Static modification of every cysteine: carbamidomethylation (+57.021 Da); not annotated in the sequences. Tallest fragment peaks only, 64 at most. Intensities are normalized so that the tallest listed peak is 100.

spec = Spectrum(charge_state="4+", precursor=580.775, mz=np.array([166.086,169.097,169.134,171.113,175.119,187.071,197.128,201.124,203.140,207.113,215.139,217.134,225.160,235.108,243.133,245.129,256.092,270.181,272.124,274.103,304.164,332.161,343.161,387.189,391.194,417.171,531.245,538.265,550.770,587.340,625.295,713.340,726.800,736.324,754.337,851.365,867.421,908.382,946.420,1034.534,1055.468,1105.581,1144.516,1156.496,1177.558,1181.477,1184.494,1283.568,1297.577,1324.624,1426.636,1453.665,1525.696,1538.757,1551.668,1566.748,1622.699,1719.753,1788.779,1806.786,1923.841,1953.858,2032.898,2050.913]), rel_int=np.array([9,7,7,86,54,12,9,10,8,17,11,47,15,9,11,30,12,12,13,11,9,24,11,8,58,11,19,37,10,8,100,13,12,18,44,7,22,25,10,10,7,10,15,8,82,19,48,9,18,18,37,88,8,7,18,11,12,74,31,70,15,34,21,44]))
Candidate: VAVPFSPAVGVDFELESFSER, carrying a calcium ion in place of two protons (+37.947 Da) at an undetermined site - 90%
Protein match: Carboxypeptidase E (Cpe, Q00493)
Protein's organism: Mus musculus
Observed mass: 2319.071 Da
Annotation:
y5 625.295
b14 1453.665
b2 171.113
b12 1177.558
y15 1719.753
y16 1806.786
y3 391.194
y1 175.119
int. PF-CO 217.134
y18 2050.913
y6 754.337
y4 538.265
y17 1953.858
y16-H2O 1788.779
int. PF 245.129
int. PFS 332.161
y7 867.421
y18-H2O 2032.898
b13 1324.624
y13 1551.668
y6-H2O 736.324
int. FS-CO 207.113
y12²⁺ 726.800
y14 1622.699
b3 270.181
int. EL-CO 215.139
int. EL 243.133
b15 1566.748
int. VP 197.128
int. FS 235.108
y2 304.164
int. PA 169.097
a15 1538.757
int. VP-CO 169.134

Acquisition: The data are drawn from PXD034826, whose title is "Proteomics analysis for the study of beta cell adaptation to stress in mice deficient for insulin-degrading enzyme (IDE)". Species sampled: Mus musculus. Recorded for this sample: strain: NOD; material: pancreatic islets. The proteins had been digested by trypsin. The instrument used was timsTOF. The peak lists were processed by MaxQuant, which moves fragments of known charge to their 1+ m/z.